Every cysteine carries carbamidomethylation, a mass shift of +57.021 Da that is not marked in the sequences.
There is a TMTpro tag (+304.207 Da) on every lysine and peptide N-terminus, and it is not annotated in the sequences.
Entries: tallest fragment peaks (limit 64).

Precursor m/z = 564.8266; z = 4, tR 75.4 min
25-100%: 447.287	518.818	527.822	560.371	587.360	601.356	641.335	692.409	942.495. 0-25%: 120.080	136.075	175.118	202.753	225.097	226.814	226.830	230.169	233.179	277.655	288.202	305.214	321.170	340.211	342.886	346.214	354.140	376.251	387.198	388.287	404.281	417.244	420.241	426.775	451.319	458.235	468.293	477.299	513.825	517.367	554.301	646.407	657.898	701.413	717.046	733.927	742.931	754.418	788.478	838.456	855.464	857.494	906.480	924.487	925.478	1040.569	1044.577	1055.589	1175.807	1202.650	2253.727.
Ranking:
1) DKTTFISTISHELR [99%]
Mods: only the fixed ones | Precursor mass error: +0.1 ppm | Bonds covered: 13 of 13 | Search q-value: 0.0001 | Precursor neutral mass: 2255.277 Da | Order taken from the database: none
Explained peaks:
601.356,b5 2+
527.822,b4 2+
641.335,y5
942.495,y8
518.818,b4-H2O 2+
692.409,b7-H2O 2+
120.080,imm. F
657.898,b6 2+
754.418,y6
554.301,y4
701.413,b7 2+
477.299,b3 2+
175.118,y1
288.202,y2
855.464,y7
742.931,b8-H2O 2+
321.170,y5 2+
426.775,b2 2+
305.214,cleaved tag
417.244,y3
1055.589,y9
354.140,internal SHE
468.293,b3-H2O 2+
420.241,b1
277.655,y4 2+
1202.650,y10
924.487,y8-H2O
225.097,internal SH
925.478,y8-NH3

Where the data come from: The proteins underwent trypsin digestion. MS instrument: Orbitrap Fusion Lumos.